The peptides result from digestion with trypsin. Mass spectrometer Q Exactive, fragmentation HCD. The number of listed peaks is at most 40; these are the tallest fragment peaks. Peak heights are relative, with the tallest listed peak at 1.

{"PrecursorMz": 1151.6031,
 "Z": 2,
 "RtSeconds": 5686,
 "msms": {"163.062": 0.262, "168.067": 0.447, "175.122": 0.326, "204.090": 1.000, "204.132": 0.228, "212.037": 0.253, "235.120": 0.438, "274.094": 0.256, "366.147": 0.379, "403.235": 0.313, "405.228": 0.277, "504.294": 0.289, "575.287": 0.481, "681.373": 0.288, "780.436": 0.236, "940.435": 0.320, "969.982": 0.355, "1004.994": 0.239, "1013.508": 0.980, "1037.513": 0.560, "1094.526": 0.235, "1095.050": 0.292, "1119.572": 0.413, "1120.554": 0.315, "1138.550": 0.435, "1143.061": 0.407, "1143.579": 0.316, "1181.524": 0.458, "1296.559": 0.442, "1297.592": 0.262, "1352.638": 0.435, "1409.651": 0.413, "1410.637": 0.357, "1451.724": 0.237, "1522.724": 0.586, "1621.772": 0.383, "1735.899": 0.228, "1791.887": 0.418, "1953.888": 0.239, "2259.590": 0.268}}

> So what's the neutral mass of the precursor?
2301.192 Da, from (m/z − 1.00728) × 2.

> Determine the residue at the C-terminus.
K (lysine).

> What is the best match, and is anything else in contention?
1. IYPHGLVLLDLQSYDGDAQGK, very high, 99%

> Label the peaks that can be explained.
y2 204.132, y4 403.235, y6 575.287, b6 681.373, b7 780.436, y19-NH3++ 1004.994, y19++ 1013.508, y20++ 1095.050, precursor-NH3++ 1143.061, y11 1181.524, y12 1296.559, y13 1409.651, y14 1522.724, y15 1621.772, y17 1791.887

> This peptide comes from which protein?
Spermine synthase (SMS, P52788), residues 63 to 83.